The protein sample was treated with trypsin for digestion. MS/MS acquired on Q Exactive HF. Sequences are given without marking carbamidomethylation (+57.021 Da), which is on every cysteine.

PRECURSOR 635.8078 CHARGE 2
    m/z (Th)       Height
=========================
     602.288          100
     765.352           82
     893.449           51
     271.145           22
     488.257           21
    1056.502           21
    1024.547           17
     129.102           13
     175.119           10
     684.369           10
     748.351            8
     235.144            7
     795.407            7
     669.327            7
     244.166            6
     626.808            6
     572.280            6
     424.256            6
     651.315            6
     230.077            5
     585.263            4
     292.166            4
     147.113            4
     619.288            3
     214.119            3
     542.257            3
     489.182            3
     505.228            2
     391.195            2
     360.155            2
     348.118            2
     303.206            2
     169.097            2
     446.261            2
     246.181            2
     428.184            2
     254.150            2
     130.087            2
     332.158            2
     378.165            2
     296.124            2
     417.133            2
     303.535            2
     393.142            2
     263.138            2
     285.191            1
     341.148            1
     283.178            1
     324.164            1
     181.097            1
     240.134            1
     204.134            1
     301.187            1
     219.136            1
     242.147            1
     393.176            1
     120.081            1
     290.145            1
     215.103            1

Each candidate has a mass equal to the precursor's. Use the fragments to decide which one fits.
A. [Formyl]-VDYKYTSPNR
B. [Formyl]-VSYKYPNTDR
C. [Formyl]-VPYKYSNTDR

Answer: B, [Formyl]-VSYKYPNTDR. b and y ions with a match: 2 for A, 12 for B and 6 for C.

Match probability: 0.85
Ion assignments:
y5: 602.288
y6: 765.352
y7: 893.449
b4-H2O: 488.257
y8: 1056.502
y1: 175.119
b5: 669.327
prec-H2O++: 626.808
y9++: 572.280
b5-H2O: 651.315
y5-NH3: 585.263
internal-YK: 292.166
internal-SYKY: 542.257
y4: 505.228
y3: 391.195
b3-H2O: 360.155
b3: 378.165
y2: 290.145
b2: 215.103